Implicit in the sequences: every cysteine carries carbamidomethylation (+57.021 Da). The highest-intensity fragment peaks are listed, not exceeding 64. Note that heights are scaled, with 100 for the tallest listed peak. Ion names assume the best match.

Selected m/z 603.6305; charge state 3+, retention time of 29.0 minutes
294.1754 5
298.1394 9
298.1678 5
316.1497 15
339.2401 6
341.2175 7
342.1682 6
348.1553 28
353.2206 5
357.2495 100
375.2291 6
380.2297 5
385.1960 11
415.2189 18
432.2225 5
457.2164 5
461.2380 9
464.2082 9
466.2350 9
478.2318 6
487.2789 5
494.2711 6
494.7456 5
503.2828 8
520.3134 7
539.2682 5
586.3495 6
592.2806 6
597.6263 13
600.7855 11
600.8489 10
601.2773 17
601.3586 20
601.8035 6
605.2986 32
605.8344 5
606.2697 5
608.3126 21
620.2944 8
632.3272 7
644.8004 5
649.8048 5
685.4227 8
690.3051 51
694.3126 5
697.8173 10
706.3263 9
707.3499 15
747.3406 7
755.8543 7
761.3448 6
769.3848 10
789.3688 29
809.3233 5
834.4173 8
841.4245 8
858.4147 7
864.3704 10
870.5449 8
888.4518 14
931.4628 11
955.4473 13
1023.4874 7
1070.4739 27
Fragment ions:
ion	m/z
y3	375.2291
b4-H2O	380.2297
y6^2	385.1960
y8^2	478.2318
b5-H2O	494.2711
y4	503.2828
y10^2	592.2806
parent-H2O^3	597.6263
b6-H2O	608.3126
y5	632.3272
b12-H2O^2	644.8004
y12-NH3^2	697.8173
y12^2	706.3263
y13-NH3^2	747.3406
y13^2	755.8543
y6	769.3848
y8	955.4473
b10-NH3	1023.4874
y9	1070.4739
Proposed sequence: QAVVNNLDDAHEQIDK, near certain
Mods: none; Molecular formula: C75H121N23O29; Calculated mass: 1807.8701 Da; Precursor error: -0.2 ppm; Explained intensity: 24%; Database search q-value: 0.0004; Termini: one end was not made by the enzyme

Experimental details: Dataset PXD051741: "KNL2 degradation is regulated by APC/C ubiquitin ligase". Sample organism: Arabidopsis thaliana. The sample: extract: IgG bead affinity purification, in-gel tryptic digest. Digestion of the proteins employed trypsin. Instrument: maXis.